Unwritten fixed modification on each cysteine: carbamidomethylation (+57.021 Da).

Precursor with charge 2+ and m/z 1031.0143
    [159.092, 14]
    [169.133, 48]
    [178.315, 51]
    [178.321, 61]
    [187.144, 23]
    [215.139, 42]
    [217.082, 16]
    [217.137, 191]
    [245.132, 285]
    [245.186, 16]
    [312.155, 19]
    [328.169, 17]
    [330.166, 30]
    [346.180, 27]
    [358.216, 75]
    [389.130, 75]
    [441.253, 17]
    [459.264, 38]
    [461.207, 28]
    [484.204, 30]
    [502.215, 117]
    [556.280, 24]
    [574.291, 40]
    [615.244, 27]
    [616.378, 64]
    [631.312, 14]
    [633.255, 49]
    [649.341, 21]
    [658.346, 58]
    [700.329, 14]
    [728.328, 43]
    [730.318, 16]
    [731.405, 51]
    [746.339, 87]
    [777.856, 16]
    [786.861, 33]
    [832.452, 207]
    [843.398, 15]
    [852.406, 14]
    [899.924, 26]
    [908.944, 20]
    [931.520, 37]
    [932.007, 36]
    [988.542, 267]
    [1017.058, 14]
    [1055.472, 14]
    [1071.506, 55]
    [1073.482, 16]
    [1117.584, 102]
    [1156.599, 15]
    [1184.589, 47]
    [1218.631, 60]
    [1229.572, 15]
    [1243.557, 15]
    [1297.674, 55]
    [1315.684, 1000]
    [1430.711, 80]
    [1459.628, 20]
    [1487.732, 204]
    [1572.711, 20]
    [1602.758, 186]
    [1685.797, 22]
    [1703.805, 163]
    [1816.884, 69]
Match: IMLTDGDPTEGVTDRSQIL (prob. 99%)
Modifications: none; Molecular formula: C86H145N23O33S; Precursor error: +2.2 ppm; Cleavages seen: 14 of 18; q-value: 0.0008; From protein: Inter-alpha-trypsin inhibitor heavy chain H1 (ITIH1, P19827); Species: Homo sapiens; Observed mass: 2060.014 Da
Marked peaks: y2 (245.186), y5 (616.378), y6 (731.405), y7 (832.452), y8 (931.520), y9 (988.542), y10 (1117.584), y11 (1218.631), y12 (1315.684), y12²⁺ (658.346), y13 (1430.711), y14 (1487.732), y15 (1602.758), y16 (1703.805), y16²⁺ (852.406), y17 (1816.884), y17²⁺ (908.944), b2 (245.132), b3 (358.216), b4 (459.264), b5 (574.291), b6 (631.312), b7 (746.339), b8 (843.398), b10 (1073.482), b12 (1229.572), y12-H2O (1297.674), y12-H2O²⁺ (649.341), y16-H2O (1685.797), b4-H2O (441.253), b5-H2O (556.280), b7-H2O (728.328), b10-H2O (1055.472), b17-H2O²⁺ (899.924), a2 (217.137), LT-CO internal (187.144), LT internal (215.139), TD internal (217.082), LTD-H2O internal (312.155), MLT-H2O internal (328.169), LTD internal (330.166), MLT internal (346.180), TDGD internal (389.130), MLTD internal (461.207)

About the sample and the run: The biological material was derived from Homo sapiens. Experimental condition: method: Orbitrap Fusion Lumos, chymotrypsin digest, EThcD. The enzyme used for digestion was chymotrypsin. Ions fragmented via HCD.